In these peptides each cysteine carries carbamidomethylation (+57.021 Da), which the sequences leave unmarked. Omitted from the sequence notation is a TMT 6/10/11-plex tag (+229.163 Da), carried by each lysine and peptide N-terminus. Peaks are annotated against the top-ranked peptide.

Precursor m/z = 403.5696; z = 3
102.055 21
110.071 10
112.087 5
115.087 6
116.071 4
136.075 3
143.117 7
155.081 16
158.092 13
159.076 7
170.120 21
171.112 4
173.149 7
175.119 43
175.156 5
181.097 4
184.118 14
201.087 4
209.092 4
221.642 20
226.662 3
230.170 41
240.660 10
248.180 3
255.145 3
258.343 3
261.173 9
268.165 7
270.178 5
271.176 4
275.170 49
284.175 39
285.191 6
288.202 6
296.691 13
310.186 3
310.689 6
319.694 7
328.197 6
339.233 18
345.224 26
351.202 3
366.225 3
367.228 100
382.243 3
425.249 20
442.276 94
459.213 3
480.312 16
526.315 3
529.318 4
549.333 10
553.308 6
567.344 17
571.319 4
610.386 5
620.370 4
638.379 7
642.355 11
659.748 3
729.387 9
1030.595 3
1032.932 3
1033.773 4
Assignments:
y1	175.119
y2	288.202
y3	345.224
y4	442.276
y4++	221.642
y5	571.319
y6	642.355
y7	729.387
b1	367.228
b1++	184.118
b2	480.312
b2++	240.660
b3	567.344
b3++	284.175
b4	638.379
b4++	319.694
y1-NH3	158.092
y2-NH3	271.176
y3-NH3	328.197
y4-NH3	425.249
y5-H2O	553.308
b3-H2O	549.333
b3-H2O++	275.170
b4-H2O	620.370
b4-H2O++	310.689
a1	339.233
a4	610.386
int GL-CO	143.117
int PG	155.081
int SA	159.076
int GL	171.112
int AE	201.087
int PGL	268.165
imm(E)	102.055
imm(H)	110.071
imm(R-NH3)	112.087
tag ion	230.170
Top hit: HLSAEPGLR
Match probability: 0.99
Chemical formula: C50[13C]4H90N15[15N]O15; Calculated mass: 1207.6876 Da; Mass error: -0.5 ppm; Share of listed intensity explained: 84%; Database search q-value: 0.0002; Organism: Mus musculus; Precursor neutral mass: 1207.687 Da; Order not shown by the fragments: none

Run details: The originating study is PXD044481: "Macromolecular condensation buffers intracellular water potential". The sample was sourced from Mus musculus. Conditions of this sample: material: primary lung fibroblasts; tmt channels: control, hypoosmotic, hyperosmotic, low temperature, high temperature (duplicates) mixed in one run. The proteins underwent trypsin digestion. Precursors were fragmented using HCD; instrument: Q Exactive.